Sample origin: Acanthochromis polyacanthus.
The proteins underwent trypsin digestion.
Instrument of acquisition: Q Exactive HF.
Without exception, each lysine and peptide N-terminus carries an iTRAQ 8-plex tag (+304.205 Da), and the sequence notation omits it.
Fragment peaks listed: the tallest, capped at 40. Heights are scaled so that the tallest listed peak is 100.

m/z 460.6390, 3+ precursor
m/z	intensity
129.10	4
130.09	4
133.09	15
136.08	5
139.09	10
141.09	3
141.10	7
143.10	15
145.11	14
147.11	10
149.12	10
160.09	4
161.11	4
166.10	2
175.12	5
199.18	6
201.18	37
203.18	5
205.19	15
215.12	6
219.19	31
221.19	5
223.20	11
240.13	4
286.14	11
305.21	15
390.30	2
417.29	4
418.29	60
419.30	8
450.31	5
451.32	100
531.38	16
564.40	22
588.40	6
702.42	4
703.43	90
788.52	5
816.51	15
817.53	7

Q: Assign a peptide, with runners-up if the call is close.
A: LLGDLIK (99%)

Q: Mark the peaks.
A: 286.14 = internal LGD, 305.21 = whole tag, 390.30 = a1, 418.29 = b1, 451.32 = y1, 531.38 = b2, 564.40 = y2, 588.40 = b3, 703.43 = b4, 788.52 = a5, 816.51 = b5